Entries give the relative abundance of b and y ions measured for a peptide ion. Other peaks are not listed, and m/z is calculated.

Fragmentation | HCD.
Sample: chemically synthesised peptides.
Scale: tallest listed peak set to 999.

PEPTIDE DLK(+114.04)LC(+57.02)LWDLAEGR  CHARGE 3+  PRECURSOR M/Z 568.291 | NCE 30
175.119 | 50 y1 / 229.118 | 140 b2
232.140 | 150 y2 / 273.156 | 30 y5^2
361.183 | 180 y3 / 423.709 | 30 y7^2
432.220 | 709 y4 / 471.256 | 240 b3
522.271 | 30 b7^2 / 545.304 | 529 y5
584.340 | 130 b4 / 660.331 | 999 y6
737.877 | 190 y11^2 / 744.371 | 140 b5
846.410 | 480 y7 / 857.455 | 250 b6
959.495 | 130 y8 / 1119.525 | 60 y9
1158.561 | 60 b8

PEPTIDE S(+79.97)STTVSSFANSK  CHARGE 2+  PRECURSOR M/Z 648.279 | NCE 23
147.113 | 20 y1 / 234.145 | 60 y2
255.038 | 40 b2 / 348.188 | 70 y3
356.085 | 70 b3 / 419.225 | 70 y4
457.133 | 60 b4 / 521.264 | 40 y10^2
556.201 | 70 b5 / 566.293 | 70 y5
643.233 | 20 b6 / 653.325 | 150 y6
740.357 | 999 y7 / 839.426 | 320 y8
940.473 | 270 y9 / 1041.521 | 50 y10

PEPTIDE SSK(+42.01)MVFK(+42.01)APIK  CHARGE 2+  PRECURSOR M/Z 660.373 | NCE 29
147.113 | 90 y1 / 175.071 | 40 b2
260.197 | 20 y2 / 345.177 | 689 b3
357.250 | 460 y3 / 373.234 | 20 y6^2
428.287 | 320 y4 / 476.217 | 230 b4
488.288 | 30 y8^2 / 573.341 | 230 y9^2
575.286 | 90 b5 / 598.392 | 280 y5
616.857 | 10 y10^2 / 722.354 | 20 b6
745.461 | 999 y6 / 844.529 | 969 y7
892.460 | 20 b7 / 963.497 | 20 b8
975.570 | 889 y8 / 1145.675 | 60 y9

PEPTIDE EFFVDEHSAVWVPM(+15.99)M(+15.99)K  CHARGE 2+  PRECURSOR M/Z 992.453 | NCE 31
147.113 | 10 y1 / 277.118 | 210 b2
294.148 | 180 y2 / 424.187 | 100 b3
441.184 | 70 y3 / 538.236 | 999 y4
637.305 | 90 y5 / 638.282 | 20 b5
673.815 | 10 y11^2 / 767.325 | 20 b6
823.384 | 70 y6 / 854.397 | 20 y14^2
904.384 | 140 b7 / 922.453 | 20 y7
991.416 | 140 b8 / 993.490 | 20 y8
1062.453 | 180 b9 / 1080.522 | 30 y9
1161.521 | 360 b10 / 1217.581 | 20 y10
1347.600 | 220 b11 / 1446.669 | 310 b12

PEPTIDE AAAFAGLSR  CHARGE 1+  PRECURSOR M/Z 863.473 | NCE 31
175.119 | 999 y1 / 214.119 | 310 b3
262.151 | 240 y2 / 361.187 | 410 b4
432.257 | 160 y4 / 489.246 | 729 b6
503.294 | 190 y5 / 602.330 | 400 b7
721.399 | 130 y7 / 792.436 | 150 y8